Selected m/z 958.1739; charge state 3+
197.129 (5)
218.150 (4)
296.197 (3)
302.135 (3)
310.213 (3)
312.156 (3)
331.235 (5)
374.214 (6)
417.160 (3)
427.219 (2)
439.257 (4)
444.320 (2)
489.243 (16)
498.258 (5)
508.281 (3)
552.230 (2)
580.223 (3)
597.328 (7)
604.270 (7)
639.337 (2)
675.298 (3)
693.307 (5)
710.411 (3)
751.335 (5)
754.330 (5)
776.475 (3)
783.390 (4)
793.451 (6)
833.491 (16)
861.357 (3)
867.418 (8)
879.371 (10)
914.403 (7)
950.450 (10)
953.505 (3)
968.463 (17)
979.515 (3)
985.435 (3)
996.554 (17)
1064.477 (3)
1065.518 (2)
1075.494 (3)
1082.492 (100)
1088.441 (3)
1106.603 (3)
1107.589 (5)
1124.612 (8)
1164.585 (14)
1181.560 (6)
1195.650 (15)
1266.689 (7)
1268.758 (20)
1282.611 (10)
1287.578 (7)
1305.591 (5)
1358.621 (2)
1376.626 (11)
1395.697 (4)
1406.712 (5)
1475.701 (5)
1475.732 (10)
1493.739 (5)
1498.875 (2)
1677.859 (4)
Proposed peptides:
1. SQHC(cam)LQLTPVLESLAAQYGGQFILAK - 99%
Elemental formula: C129H206N34O38S
Precursor mass error: +1.6 ppm
Bonds covered: 18 of 25
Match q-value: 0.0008
From protein: Co-chaperone YbbN (HWQ14_21985, A0A7H8UN95)
Protein positions: 35-60
Stretches of unproven order: S1-Q6, G20-Q21, A25-K26
Annotated peaks: 218.150 y2 +AK, 331.235 y3 +L, 444.320 y4 +I, 296.197 y5++ +F, 776.475 y7 +GQ, 833.491 y8 +G, 996.554 y9 +Y, 1124.612 y10 +Q, 1195.650 y11 +A, 1266.689 y12 +A, 754.330 b6, 867.418 b7 +L, 968.463 b8 +T, 1065.518 b9 +P, 1164.585 b10 +V, 639.337 b11++ +L, 1406.712 b12 +E, 1493.739 b13 +S, 1677.859 b15 +LA, 1107.589 y10-NH3, 950.450 b8-H2O, 1475.732 b13-H2O, 310.213 int. PVL, 439.257 int. PVLE

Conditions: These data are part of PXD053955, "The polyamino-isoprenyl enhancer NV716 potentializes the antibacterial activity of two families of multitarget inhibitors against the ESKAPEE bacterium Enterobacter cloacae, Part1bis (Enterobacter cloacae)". The biological material was derived from Enterobacter cloacae. The sample: strain: ATCC 23355; material: cell lysate; extract: streptavidin enrichment of click-labelled proteins. Digestion enzyme: trypsin. Spectra were acquired on Q Exactive Plus. Where isotope peaks gave a fragment's charge, it was converted to its singly charged m/z.